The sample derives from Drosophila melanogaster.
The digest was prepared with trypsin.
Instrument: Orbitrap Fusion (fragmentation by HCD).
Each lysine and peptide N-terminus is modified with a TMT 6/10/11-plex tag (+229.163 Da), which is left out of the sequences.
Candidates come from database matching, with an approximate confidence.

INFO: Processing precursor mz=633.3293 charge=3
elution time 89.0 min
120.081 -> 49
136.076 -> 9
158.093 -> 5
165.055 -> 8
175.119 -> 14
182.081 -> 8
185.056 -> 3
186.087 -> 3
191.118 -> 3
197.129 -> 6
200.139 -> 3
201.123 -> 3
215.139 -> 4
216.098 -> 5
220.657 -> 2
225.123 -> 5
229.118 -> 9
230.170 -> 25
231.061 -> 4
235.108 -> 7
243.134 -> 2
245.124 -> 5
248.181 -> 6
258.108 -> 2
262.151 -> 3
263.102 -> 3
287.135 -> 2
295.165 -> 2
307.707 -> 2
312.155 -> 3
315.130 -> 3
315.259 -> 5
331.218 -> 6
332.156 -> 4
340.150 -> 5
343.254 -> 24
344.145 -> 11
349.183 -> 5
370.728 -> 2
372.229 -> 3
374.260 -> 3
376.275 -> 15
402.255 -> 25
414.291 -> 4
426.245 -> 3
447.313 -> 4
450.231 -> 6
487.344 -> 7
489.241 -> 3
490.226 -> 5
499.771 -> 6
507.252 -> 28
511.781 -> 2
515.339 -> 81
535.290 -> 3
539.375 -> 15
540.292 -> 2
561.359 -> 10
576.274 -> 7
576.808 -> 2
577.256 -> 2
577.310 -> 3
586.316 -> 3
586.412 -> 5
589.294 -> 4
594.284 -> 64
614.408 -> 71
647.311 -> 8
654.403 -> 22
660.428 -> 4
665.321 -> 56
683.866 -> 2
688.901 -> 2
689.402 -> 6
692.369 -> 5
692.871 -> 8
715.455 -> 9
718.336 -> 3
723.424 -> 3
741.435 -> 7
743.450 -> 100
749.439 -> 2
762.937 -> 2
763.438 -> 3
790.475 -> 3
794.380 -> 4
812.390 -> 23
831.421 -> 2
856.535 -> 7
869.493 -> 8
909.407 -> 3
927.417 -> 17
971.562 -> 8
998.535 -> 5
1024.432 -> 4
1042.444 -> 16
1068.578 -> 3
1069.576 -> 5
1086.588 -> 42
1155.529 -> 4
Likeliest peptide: TALVELDDFASGTSSR, near certain
Chemical formula: C78[13C]4H133N20[15N]O30
Calculated mass: 1896.9632 Da
Precursor error: +1.5 ppm
Cleavages seen: 15 of 15
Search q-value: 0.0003
From protein: Glycerol-3-phosphate dehydrogenase (Gpo1, Q7K569)
Position in protein: 89-104
Precursor neutral mass: 1896.966 Da
Order taken from the database: none
Interpreted peaks: 120.08: Imm-F | 158.09: y1-NH3 | 175.12: y1 | 201.12: internal-VE-CO | 215.14: internal-EL-CO | 216.10: internal-ASG | 225.12: internal-EL-H2O | 229.12: internal-VE | 230.17: intact tag | 231.06: internal-DD | 235.11: internal-DF-CO | 243.13: internal-EL | 245.12: y2-NH3 | 262.15: y2 | 263.10: internal-DF | 331.22: b1 | 332.16: y3-NH3 | 344.15: internal-LDD | 349.18: y3 | 374.26: a2 | 402.26: b2 | 450.23: y4 | 487.34: a3 | 489.24: y5-H2O | 490.23: y5-NH3 | 507.25: y5 | 515.34: b3 | 576.27: y6-H2O | 577.26: y6-NH3 | 586.41: a4 | 594.28: y6 | 614.41: b4 | 647.31: y7-H2O | 665.32: y7 | 715.46: a5 | 743.45: b5 | 794.38: y8-H2O | 812.39: y8 | 856.54: b6 | 909.41: y9-H2O | 927.42: y9 | 971.56: b7 | 1024.43: y10-H2O | 1042.44: y10 | 1068.58: b8-H2O | 1086.59: b8 | 1155.53: y11